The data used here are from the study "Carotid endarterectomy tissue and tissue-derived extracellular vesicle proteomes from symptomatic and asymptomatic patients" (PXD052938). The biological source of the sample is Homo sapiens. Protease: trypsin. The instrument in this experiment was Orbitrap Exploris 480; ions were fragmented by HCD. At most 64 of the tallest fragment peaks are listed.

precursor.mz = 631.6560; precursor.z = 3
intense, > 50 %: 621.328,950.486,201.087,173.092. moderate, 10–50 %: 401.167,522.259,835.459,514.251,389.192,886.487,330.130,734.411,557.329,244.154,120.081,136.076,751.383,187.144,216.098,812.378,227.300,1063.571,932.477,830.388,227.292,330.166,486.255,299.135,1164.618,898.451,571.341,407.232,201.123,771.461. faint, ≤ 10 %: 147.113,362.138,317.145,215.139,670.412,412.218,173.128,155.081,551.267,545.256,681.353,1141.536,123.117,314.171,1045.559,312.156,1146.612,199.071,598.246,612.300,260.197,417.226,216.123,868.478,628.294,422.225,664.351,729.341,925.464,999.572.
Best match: AEEAISQTIDTIVDM[+15.9949]IK
P(correct): 99%
Formula: C80H137N19O31S
Explained intensity: 77%
Bonds covered: 14 of 16
From protein: Collagen alpha-1(VI) chain (COL6A1, P12109)
Position in protein: 224-240
Cleavage: one end was not made by the enzyme
Residues the ladder does not order: A1-E2, S6-Q7
Peak annotations: 147.113: y1, 173.092: a2, 173.128: internal IS-CO, 187.144: internal TI-CO, 201.087: b2, 201.123: internal IS, 215.139: internal TI, 216.098: internal SQ, 260.197: y2, 299.135: internal SQT-H2O, 312.156: internal TID-H2O, 314.171: internal EAI, 317.145: internal SQT, 330.130: b3, 330.166: internal TID, 362.138: internal VDM[+15.9949], 401.167: b4, 407.232: y3, 486.255: a5, 514.251: b5, 522.259: y4, 557.329: y5-CH4SO, 621.328: y5, 670.412: y6-CH4SO, 681.353: y12-H2O 2+, 729.341: b7, 734.411: y6, 771.461: y7-CH4SO, 812.378: b8-H2O, 830.388: b8, 835.459: y7, 886.487: y8-CH4SO, 925.464: b9-H2O, 932.477: y8-H2O, 950.486: y8, 999.572: y9-CH4SO, 1045.559: y9-H2O, 1063.571: y9, 1141.536: b11-H2O, 1146.612: y10-H2O, 1164.618: y10